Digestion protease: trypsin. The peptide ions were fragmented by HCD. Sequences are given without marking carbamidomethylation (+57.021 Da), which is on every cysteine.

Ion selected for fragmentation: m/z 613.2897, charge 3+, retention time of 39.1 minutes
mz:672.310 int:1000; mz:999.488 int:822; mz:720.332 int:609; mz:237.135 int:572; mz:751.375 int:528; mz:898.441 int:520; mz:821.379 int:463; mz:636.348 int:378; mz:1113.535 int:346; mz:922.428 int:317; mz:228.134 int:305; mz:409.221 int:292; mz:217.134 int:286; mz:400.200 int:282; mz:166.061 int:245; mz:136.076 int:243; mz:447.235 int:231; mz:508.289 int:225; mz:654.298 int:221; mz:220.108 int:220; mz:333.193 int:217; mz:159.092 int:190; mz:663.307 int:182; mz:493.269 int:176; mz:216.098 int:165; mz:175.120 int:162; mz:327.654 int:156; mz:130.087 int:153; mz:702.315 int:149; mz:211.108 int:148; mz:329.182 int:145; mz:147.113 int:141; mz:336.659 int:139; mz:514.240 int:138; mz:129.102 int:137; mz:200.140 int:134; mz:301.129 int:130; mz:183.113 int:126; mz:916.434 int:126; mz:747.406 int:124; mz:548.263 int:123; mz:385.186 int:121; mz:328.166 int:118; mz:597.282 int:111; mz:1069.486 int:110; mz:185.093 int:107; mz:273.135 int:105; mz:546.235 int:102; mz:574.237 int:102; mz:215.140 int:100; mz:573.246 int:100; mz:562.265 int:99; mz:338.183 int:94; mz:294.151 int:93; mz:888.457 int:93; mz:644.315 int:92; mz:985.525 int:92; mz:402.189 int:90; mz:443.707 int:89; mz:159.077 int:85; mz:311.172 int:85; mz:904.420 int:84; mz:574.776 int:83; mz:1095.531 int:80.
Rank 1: VHYNTGPFTTGTDNWK
ID confidence: secure
PTMs: none | Elemental formula: C83H116N22O26 | Calculated monoisotopic mass: 1836.8431 Da | Intensity explained: 51% | Bonds covered: 13 of 15 | Neutral mass: 1836.847 Da
Annotated peaks:
- y(1), 147.11
- y(2), 333.19
- y(3), 447.24
- y(4), 562.27
- y(5), 663.31
- y(6), 720.33
- y(7), 821.38
- y(8), 922.43
- y(9), 1069.49
- b(2), 237.14
- b(3), 400.20
- b(4), 514.24
- b(6), 672.31
- b(6)^2+, 336.66
- b(7)^2+, 385.19
- b(8), 916.43
- y(1)-H2O, 129.10
- y(1)-NH3, 130.09
- y(6)-H2O, 702.32
- y(7)-H2O^2+, 402.19
- y(8)-H2O, 904.42
- y(10)-H2O^2+, 574.78
- b(5)-H2O, 597.28
- b(6)-H2O, 654.30
- b(6)-H2O^2+, 327.65
- a(6), 644.32
- TG internal, 159.08
- NT internal, 216.10
- HY-CO internal, 273.14
- HY internal, 301.13
- imm. Y, 136.08
- imm. W, 159.09